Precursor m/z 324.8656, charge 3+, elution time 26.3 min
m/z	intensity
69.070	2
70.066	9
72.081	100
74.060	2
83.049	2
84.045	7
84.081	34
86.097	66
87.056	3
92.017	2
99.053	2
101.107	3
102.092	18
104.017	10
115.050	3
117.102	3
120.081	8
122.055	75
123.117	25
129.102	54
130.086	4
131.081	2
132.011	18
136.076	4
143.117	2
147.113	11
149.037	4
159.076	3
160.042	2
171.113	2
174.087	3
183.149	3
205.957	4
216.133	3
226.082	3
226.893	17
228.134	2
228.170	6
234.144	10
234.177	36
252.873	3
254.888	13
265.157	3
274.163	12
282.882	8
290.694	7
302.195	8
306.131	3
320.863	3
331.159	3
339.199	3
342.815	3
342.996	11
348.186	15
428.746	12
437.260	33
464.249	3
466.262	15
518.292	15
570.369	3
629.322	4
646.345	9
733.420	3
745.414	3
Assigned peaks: y1 +K at 147.113; y1^2 at 74.060; y2 +S at 234.144; y3 +N at 348.186; y5 +GL at 518.292; y6 +Q at 646.345; y7 +V at 745.414; y8^2 +K at 437.260; b2 +VK at 228.170; y1-H2O at 129.102; y1-NH3 at 130.086; y2-H2O at 216.133; y3-NH3 at 331.159; y6-NH3 at 629.322; y8-NH3^2 at 428.746; Imm-V at 72.081; Imm-Q-NH3 at 84.045; Imm-K-NH3 at 84.081; Imm-L/I at 86.097; Imm-N at 87.056; Imm-K at 101.107
Leading candidate: VKVQGLNSK
Confidence in the match: 0.99
Elemental formula: C42H77N13O13
Calculated monoisotopic mass: 971.5764 Da
Mass error: -1.4 ppm
Matched intensity: 52%
Backbone bonds with an ion: 7 of 8

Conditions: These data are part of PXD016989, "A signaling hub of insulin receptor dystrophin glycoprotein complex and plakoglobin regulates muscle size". The sample was obtained from Mus musculus. The sample: extract: anion exchange (Resource Q) protein complex fraction, SDS-PAGE lane in-gel digest. Enzyme: trypsin. Recorded with HCD fragmentation (instrument: Q Exactive).